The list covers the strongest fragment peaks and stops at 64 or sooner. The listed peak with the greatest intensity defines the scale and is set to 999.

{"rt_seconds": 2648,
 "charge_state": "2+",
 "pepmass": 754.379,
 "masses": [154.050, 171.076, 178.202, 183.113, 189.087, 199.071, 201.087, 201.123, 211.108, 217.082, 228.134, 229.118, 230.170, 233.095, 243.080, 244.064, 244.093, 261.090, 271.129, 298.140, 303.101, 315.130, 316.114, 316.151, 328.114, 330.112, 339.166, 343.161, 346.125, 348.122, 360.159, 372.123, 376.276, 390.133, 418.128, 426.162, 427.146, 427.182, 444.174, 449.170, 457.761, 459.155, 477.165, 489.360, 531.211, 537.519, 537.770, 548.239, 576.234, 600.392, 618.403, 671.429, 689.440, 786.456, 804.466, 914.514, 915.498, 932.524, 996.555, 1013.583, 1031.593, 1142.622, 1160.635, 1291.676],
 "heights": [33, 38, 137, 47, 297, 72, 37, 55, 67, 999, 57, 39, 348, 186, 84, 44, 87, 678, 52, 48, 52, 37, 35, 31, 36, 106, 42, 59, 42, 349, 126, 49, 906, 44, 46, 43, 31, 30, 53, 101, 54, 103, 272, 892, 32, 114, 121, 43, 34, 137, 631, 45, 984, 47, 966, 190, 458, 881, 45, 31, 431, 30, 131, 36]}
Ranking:
1) SEMEVQDAELK[TMT6plex], 99%
Intensity explained: 91% | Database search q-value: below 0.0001 | Protein match: Proliferation-associated protein 2G4 (Pa2g4, P50580) | Observed mass: 1506.743 Da | Stretches of unproven order: S1-E2
Peaks accounted for: b2 at 217.082 | y4 at 689.440 | y5 at 804.466 | y1 at 376.276 | y2 at 489.360 | y6 at 932.524 | internal EM at 261.090 | y3 at 618.403 | y6-NH3 at 915.498 | y7 at 1031.593 | b3 at 348.122 | whole tag at 230.170 | a2 at 189.087 | b4 at 477.165 | y6-H2O at 914.514 | internal EM-CO at 233.095 | y3-H2O at 600.392 | y8 at 1160.635 | internal MEV at 360.159 | b3-H2O at 330.112 | b4-H2O at 459.155 | a4 at 449.170 | internal QD at 244.093 | internal EM-H2O at 243.080 | b2-H2O at 199.071 | internal EV-H2O at 211.108 | internal VQD at 343.161 | internal VQ at 228.134 | internal EV-CO at 201.123 | y6-H2O++ at 457.761 | internal QDAE at 444.174 | internal EME-H2O at 372.123 | y5-H2O at 786.456 | y4-H2O at 671.429 | internal EME at 390.133 | a5 at 548.239 | internal EV at 229.118 | internal QDA at 315.130 | internal AE at 201.087 | y9 at 1291.676 | internal DAE at 316.114 | b5 at 576.234 | y7-H2O at 1013.583 | y8-H2O at 1142.622

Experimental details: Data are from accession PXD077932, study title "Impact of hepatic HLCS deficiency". The material is from Mus musculus. The sample: run type: fraction series; material: liver; genotype: Hlcs floxed; time: 24 h fasted; tmt mix: eGFP-injected control and iCre-injected Hlcs liver knockout; fraction: 17. Proteins were proteolysed with trypsin. Acquisition details: instrument Orbitrap Fusion Lumos, fragmentation HCD.